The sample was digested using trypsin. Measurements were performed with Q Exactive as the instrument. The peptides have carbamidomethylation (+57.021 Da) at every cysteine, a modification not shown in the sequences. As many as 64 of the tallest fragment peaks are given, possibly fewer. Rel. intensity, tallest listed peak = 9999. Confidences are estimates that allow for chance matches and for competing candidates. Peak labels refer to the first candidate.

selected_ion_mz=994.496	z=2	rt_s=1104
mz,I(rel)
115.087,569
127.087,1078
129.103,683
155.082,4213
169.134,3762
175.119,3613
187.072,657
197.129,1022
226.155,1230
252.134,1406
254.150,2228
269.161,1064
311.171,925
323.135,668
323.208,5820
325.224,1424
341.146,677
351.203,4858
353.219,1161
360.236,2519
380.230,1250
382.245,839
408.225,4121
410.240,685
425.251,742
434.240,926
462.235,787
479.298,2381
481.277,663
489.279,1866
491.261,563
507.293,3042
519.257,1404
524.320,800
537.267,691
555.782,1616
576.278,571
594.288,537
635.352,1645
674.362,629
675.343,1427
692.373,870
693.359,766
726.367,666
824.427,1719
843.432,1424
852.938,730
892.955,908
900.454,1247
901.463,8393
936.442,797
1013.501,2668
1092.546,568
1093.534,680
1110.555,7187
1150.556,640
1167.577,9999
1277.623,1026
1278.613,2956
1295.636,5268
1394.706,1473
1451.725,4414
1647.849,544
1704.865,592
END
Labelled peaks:
y1 +R	175.119
y3 +GK	360.236
y4 +E	489.279
y6 +GE	675.343
y8 +PA	843.432
y9 +G	900.454
y17	1647.849
y17++	824.427
y18 +G	1704.865
y18++	852.938
y19++ +P	901.463
b2 +GE	187.072
b4 +PG	341.146
y19-NH3++	892.955
b4-H2O	323.135
b15-H2O	1295.636
int. PGP	252.134
Peptide candidates: {"GEPGPTGIQGPPGPAGEEGKR": "90%"}
Bond coverage: 9 of 20; Measured neutral mass: 1986.977 Da; Residues the ladder does not order: G1-E2, P5-P12, P14-A15, G16-E17, G19-K20